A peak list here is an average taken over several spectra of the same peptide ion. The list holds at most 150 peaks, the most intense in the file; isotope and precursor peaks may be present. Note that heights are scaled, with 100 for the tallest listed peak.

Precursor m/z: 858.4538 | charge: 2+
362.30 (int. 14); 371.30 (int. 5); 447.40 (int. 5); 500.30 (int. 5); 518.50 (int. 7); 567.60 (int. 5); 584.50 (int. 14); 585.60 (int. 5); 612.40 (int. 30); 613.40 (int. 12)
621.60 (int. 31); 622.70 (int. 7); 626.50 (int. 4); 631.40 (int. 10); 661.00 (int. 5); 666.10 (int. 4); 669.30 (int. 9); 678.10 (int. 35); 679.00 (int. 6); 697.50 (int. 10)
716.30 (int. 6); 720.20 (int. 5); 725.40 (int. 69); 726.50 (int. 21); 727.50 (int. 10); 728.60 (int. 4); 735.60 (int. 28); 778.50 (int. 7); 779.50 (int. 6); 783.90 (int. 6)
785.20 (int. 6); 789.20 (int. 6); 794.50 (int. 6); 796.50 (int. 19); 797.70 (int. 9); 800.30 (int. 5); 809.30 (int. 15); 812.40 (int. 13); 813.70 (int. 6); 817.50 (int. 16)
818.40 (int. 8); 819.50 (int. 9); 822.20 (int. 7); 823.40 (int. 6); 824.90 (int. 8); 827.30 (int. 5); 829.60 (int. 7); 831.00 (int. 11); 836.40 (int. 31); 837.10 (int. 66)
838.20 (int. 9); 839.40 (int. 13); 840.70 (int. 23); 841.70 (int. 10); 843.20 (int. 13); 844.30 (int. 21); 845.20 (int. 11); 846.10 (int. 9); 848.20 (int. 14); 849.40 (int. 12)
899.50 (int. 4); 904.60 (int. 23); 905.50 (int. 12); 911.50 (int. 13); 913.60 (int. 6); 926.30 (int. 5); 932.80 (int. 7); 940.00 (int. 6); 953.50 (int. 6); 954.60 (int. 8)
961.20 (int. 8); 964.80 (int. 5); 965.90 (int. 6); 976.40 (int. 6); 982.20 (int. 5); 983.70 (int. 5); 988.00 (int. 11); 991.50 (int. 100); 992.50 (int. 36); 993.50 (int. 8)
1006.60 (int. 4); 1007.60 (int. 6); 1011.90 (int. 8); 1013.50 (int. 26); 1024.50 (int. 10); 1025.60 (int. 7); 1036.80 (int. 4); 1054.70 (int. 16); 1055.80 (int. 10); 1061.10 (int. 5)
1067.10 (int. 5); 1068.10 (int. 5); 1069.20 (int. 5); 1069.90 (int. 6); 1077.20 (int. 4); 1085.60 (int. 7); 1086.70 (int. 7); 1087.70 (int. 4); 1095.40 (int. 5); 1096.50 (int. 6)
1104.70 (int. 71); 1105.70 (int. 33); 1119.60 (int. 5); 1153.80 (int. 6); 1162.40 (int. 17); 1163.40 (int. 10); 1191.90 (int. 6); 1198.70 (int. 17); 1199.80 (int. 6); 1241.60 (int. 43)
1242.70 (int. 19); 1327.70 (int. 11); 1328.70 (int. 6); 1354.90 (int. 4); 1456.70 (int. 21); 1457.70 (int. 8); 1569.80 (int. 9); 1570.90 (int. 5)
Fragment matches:
518.50  y4
631.40  y5 +L
817.50  y6 +W
904.60  y7 +S
991.50  y8 +S
1104.70  y9 +L
1241.60  y10 +H
621.60  y10^2
1354.90  y11 +L
678.10  y11^2
735.60  y12^2 +D
809.30  y13^2 +F
362.30  b3 +VFD
612.40  b5 +LH
725.40  b6 +L
812.40  b7 +S
899.50  b8 +S
1085.60  b9 +W
1198.70  b10 +L
1327.70  b11 +E
1456.70  b12 +E
1569.80  b13 +L
371.30  y3-H2O
500.30  y4-H2O
1086.70  y9-H2O
794.50  b7-H2O
447.40  a4
584.50  a5
697.50  a6
613.40  b5 iso1
726.50  b6 iso1
818.40  y6 iso1
905.50  y7 iso1
992.50  y8 iso1
1105.70  y9 iso1
1199.80  b10 iso1
1242.70  y10 iso1
1328.70  b11 iso1
1457.70  b12 iso1
1570.90  b13 iso1
Best hit: VFDLHLSSWLEELK, 99%
Modified residues: none
Chemical formula: C81H122N18O23
Theoretical neutral mass: 1714.8930 Da
Backbone bonds with an ion: 13 of 13
Organism: Rattus norvegicus

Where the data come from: Organism: Rattus norvegicus. Tandem mass spectra were obtained by CID. Fragment masses are of low resolution, good to about 0.5 m/z.